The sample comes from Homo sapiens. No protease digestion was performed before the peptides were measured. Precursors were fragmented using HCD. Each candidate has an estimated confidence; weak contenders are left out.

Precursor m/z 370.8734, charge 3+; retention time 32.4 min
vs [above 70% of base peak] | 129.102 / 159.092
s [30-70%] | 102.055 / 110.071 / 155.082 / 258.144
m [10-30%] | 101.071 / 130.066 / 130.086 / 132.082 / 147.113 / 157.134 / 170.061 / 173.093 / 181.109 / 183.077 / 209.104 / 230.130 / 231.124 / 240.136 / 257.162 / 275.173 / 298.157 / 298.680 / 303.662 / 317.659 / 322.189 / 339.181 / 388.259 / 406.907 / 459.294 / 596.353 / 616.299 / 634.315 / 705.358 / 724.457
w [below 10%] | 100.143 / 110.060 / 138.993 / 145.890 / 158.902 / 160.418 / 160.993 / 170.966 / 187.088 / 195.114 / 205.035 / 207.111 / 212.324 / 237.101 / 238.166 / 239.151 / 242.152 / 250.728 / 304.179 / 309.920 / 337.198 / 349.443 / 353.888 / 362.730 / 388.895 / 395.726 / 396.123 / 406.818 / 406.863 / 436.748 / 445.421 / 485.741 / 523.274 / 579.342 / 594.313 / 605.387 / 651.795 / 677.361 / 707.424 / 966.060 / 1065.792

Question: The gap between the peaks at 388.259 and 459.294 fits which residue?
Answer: With a residue mass of 71.037, alanine (A) matches the gap of 71.035.

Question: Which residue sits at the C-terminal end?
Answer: Lysine, symbol K.

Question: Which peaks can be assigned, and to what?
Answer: y1 +K = 147.11, y2 +Q = 275.17, y3 +I = 388.26, y4 +A = 459.29, y5 +H = 596.35, y5++ = 298.68, y6 +K = 724.46, y6++ = 362.73, y1-H2O = 129.10, y1-NH3 = 130.09, y2-H2O = 257.16, y2-NH3 = 258.14, y6-NH3 = 707.42, b2-H2O = 183.08, b5-H2O = 634.32, b5-H2O++ = 317.66, b6-H2O = 705.36, a1 = 102.06, a2 = 173.09, int HA-CO = 181.11, int HA = 209.10, int IQ = 242.15, int HAI = 322.19, int KHA = 337.20, Q immonium = 101.07, H immonium = 110.07, W immonium = 159.09

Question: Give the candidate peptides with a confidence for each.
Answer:
- EAWKHAIQK	99%

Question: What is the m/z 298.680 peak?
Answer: m/z 298.680 represents y5++, namely the last 5 residues (HAIQK), charge 2+.